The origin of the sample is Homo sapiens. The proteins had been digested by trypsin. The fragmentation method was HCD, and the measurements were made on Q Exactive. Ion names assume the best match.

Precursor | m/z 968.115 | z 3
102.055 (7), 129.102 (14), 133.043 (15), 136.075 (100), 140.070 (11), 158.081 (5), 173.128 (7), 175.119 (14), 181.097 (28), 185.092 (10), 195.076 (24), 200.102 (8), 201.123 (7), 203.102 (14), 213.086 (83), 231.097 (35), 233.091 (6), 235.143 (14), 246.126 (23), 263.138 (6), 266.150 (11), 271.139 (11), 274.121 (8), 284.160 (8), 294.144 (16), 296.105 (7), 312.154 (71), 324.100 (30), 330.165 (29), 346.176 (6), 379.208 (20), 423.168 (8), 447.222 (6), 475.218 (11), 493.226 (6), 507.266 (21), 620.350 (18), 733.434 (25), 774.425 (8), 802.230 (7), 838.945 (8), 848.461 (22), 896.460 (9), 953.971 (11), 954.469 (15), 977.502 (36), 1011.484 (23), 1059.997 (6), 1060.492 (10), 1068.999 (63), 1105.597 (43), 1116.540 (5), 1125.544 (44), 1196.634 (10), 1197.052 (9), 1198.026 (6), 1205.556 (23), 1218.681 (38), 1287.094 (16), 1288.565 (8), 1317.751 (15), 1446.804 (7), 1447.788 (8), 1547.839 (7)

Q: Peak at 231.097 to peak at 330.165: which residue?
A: Observed difference: 99.068. Matching residue: valine (V). Residue mass: 99.068.

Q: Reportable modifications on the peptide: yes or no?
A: Yes. On the peptide: carbamidomethylation on C5 and deamidation on N7.

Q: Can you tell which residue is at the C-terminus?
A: Arginine (R)

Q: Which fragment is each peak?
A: 175.119 (y1+ +R); 379.208 (y3+ +GF); 507.266 (y4+ +Q); 620.350 (y5+ +I); 733.434 (y6+ +I); 848.461 (y7+ +D); 977.502 (y8+ +E); 1105.597 (y9+ +K); 1218.681 (y10+ +L); 1317.751 (y11+ +V); 1446.804 (y12+ +E); 1547.839 (y13+ +T); 774.425 (y13++); 838.945 (y14++ +E); 896.460 (y15++ +D); 953.971 (y16++ +D); 1011.484 (y17++ +D); 1068.999 (y18++ +N[+0.9840]); 1125.544 (y19++ +L); 1205.556 (y20++ +C[+57.0215]); 1287.094 (y21++ +Y); 231.097 (b2+ +ET); 330.165 (b3+ +V); 493.226 (b4+ +Y); 1059.997 (y18-H2O++); 1060.492 (y18-NH3++); 1116.540 (y19-H2O++); 1197.052 (y20-NH3++); 213.086 (b2-H2O+); 312.154 (b3-H2O+); 475.218 (b4-H2O+); 102.055 (a1+); 203.102 (a2+); 173.128 (TV-CO internal); 201.123 (TV internal); 235.143 (VY-CO internal); 246.126 (C[+57.0215]L-CO internal); 263.138 (VY internal); 274.121 (C[+57.0215]L internal); 296.105 (YC[+57.0215]-CO internal); 324.100 (YC[+57.0215] internal); 423.168 (VYC[+57.0215] internal); 133.043 (immonium C(cam)); 136.075 (immonium Y); 954.469 (y16++ iso1)

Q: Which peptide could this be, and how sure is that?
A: ETVYC[+57.0215]LN[+0.9840]DDDETEVLKEDIIQGFR
Est. probability: 99%
Close rivals: none found

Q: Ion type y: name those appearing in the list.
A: y1, y3, y4, y5, y6, y7, y8, y9, y10, y11, y12, y13, y14, y15, y16, y17, y18, y19, y20 and y21.